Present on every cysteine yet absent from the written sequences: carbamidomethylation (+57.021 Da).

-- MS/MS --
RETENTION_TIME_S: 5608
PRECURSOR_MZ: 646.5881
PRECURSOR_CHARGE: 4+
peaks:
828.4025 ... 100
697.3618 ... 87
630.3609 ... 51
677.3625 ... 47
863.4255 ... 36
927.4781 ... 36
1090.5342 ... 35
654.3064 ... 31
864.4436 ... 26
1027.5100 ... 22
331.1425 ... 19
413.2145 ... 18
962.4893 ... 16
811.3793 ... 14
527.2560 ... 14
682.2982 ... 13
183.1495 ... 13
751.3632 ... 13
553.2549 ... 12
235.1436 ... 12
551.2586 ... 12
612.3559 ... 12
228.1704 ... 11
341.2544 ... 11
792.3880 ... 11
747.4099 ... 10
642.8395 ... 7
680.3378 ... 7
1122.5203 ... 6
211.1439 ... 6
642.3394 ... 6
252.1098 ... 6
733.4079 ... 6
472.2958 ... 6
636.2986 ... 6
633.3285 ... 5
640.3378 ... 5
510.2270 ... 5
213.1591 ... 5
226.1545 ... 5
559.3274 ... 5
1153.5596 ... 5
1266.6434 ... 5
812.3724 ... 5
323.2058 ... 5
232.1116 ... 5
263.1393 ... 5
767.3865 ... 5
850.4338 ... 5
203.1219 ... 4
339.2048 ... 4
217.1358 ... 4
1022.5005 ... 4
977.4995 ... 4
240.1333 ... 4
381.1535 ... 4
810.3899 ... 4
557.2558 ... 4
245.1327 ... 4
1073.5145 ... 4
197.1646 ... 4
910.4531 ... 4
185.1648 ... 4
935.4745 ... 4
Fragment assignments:
| m/z | ion |
|---|---|
| 413.21 | y3 +HEK |
| 527.26 | y4 +N |
| 640.34 | y5 +I |
| 697.36 | y6 +G |
| 828.40 | y7 +M |
| 927.48 | y8 +V |
| 1090.53 | y9 +Y |
| 977.50 | y17^2 |
| 228.17 | b2 +KV |
| 341.25 | b3 +I |
| 472.30 | b4 +M |
| 559.33 | b5 +S |
| 630.36 | b6 +A |
| 642.34 | b12^2 |
| 747.41 | b14^2 +PI |
| 510.23 | y4-17 |
| 680.34 | y6-17 |
| 810.39 | y7-18 |
| 811.38 | y7-17 |
| 910.45 | y8-17 |
| 1073.51 | y9-17 |
| 211.14 | b2-17 |
| 612.36 | b6-18 |
| 1266.64 | b12-17 |
| 633.33 | b12-18^2 |
| 935.47 | b17-17^2 |
| 185.16 | int VI-28 |
| 213.16 | int VI |
| 217.14 | int IM-28 |
| 226.15 | int PK |
| 235.14 | int YV-28 |
| 245.13 | int IM |
| 252.11 | int NH |
| 263.14 | int YV |
| 323.21 | int PPK |
| 381.15 | int NHE |
| 557.26 | int PKDDT |
| 654.31 | int PPKDDT |
| 642.84 | b12^2+i |
Match: KVIMSAPPKDDTPIYVMGINHEK
Confidence in the match: 99%
Molecular formula: C115H187N29O34S2
Calculated monoisotopic mass: 2582.3237 Da
Explained intensity: 65%
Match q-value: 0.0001
Protein match: Glyceraldehyde-3-phosphate dehydrogenase (PBANKA_1326400, A0A509AQ04)

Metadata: The protease here was trypsin. Data acquired on Q Exactive Plus.